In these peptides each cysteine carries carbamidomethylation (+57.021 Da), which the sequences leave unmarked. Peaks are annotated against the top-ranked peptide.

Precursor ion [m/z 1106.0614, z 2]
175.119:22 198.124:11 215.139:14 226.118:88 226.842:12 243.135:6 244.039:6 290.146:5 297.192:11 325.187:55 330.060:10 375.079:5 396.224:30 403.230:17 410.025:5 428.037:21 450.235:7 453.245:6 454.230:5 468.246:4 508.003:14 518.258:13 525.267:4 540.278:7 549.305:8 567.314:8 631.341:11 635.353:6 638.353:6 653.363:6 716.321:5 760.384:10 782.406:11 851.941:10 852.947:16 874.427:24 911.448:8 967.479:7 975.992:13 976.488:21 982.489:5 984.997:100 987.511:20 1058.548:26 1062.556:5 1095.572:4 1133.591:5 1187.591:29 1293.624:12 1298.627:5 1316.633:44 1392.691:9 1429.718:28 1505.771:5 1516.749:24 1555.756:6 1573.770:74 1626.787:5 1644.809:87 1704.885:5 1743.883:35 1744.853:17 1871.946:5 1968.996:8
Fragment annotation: y1 at 175.119; y2 at 290.146; y3 at 403.230; y4 at 518.258; y5 at 631.341; y6 at 760.384; y7 at 874.427; y8 at 987.511; y9 at 1058.548; y10 at 1187.591; y11 at 1316.633; y12 at 1429.718; y13 at 1516.749; y14 at 1573.770; y15 at 1644.809; y16 at 1743.883; y17 at 1871.946; y18 at 1968.996; y18(2+) at 984.997; b2 at 243.135; b4 at 468.246; b5 at 567.314; b6 at 638.353; b8 at 782.406; y11-18 at 1298.627; y14-18 at 1555.756; y15-18 at 1626.787; y18-18(2+) at 975.992; y18-17(2+) at 976.488; b4-18 at 450.235; b5-18 at 549.305; a2 at 215.139; int PQ-28 at 198.124; int PQ at 226.118; int PQV at 325.187; int PQVA at 396.224; int PQVAG at 453.245; int PQVAGS at 540.278
Best candidate: EIPQVAGSLEEALNELDLDR (very strong)
PTMs: none | Precursor error: +0.7 ppm | Share of listed intensity explained: 80% | Bond coverage: 18 of 19 | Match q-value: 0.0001 | Protein: Glutamine synthetase (glnA, P0A9C7) | Neutral mass: 2210.108 Da | Order taken from the database: E1-I2

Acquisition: Organism of origin: Escherichia coli. The sample: material: cells. Enzyme: trypsin. The fragmentation method was HCD.